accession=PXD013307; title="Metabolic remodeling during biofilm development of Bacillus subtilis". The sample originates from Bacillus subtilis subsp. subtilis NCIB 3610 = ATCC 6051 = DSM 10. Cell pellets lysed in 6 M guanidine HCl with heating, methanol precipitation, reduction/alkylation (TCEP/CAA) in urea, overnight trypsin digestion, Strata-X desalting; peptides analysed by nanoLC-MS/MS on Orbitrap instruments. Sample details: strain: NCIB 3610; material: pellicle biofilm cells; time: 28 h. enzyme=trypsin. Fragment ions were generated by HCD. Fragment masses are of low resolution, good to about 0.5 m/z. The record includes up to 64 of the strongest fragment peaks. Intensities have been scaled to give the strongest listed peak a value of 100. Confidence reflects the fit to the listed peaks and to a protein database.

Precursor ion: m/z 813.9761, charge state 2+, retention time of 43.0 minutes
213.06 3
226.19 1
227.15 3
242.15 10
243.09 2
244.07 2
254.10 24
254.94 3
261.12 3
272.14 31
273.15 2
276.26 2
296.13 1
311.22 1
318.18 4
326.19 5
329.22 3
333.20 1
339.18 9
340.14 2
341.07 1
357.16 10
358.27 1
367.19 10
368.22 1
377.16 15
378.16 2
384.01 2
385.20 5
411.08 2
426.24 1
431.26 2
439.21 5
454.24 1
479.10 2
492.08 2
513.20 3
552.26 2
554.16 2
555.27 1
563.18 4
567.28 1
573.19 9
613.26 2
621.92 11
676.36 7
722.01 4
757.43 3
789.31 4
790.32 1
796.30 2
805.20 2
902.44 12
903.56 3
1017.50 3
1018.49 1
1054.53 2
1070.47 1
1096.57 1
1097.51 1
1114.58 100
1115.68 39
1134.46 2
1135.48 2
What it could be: {"IASLKPDLIIADTTR": "near certain, 99%"}
PTMs: none
Molecular formula: C72H127N19O23
Calculated monoisotopic mass: 1625.9352 Da
Intensity explained: 74%
Bond coverage: 11 of 14
Organism: Bacillus subtilis
Order not fixed by the main ion series: A11-D12, T13-R15
Fragment assignments: 377.16 -> y3; 563.18 -> y5; 676.36 -> y6; 789.31 -> y7; 902.44 -> y8; 1017.50 -> y9; 1114.58 -> y10; 621.92 -> y11^2; 722.01 -> y13^2; 757.43 -> y14^2; 272.14 -> b3; 385.20 -> b4; 513.20 -> b5; 254.10 -> b3-H2O; 367.19 -> b4-H2O; 357.16 -> a4; 368.22 -> b4-H2O isotope; 378.16 -> y3 isotope; 790.32 -> y7 isotope; 903.56 -> y8 isotope; 1018.49 -> y9 isotope; 1115.68 -> y10 isotope